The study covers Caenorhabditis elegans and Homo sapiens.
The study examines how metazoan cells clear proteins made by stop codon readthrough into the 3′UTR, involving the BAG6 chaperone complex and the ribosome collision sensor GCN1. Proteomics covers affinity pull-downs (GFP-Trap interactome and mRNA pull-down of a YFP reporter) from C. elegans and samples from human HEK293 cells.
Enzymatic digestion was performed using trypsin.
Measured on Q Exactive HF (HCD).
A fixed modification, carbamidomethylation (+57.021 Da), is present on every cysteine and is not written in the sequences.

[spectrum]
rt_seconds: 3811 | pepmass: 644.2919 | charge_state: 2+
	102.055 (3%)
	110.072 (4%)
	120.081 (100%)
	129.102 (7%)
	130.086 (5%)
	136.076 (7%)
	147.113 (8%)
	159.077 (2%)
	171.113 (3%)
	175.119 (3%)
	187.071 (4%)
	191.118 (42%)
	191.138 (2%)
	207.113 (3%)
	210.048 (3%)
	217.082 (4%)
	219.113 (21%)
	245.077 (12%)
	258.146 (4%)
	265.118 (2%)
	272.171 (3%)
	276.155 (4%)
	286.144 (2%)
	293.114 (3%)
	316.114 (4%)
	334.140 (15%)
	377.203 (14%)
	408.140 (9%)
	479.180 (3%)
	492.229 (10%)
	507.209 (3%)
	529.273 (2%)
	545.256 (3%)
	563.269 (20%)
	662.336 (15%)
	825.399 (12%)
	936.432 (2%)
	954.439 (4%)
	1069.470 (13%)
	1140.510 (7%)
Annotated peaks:
147.113 y1 +K
276.155 y2 +E
377.203 y3 +T
492.229 y4 +D
563.269 y5 +A
662.336 y6 +V
825.399 y7 +Y
954.439 y8 +E
1069.470 y9 +D
1140.510 y10 +A
219.113 b2 +FA
334.140 b3 +D
129.102 y1-H2O
130.086 y1-NH3
258.146 y2-H2O
545.256 y5-H2O
936.432 y8-H2O
191.118 a2
159.077 int. AD-CO
171.113 int. VA
187.071 int. AD
217.082 int. DT
245.077 int. DE
265.118 int. EY-CO
293.114 int. EY
316.114 int. ADE
408.140 int. DEY
479.180 int. ADEY
507.209 int. DEYV
102.055 imm. E
120.081 imm. F
136.076 imm. Y
Top candidate: FADEYVADTEK (prob. 0.99)
Modified residues: none
Molecular formula: C57H82N12O22
Precursor error: +2.0 ppm
Explained intensity: 94%
Bond coverage: 10 of 10
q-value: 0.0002
Neutral mass: 1286.569 Da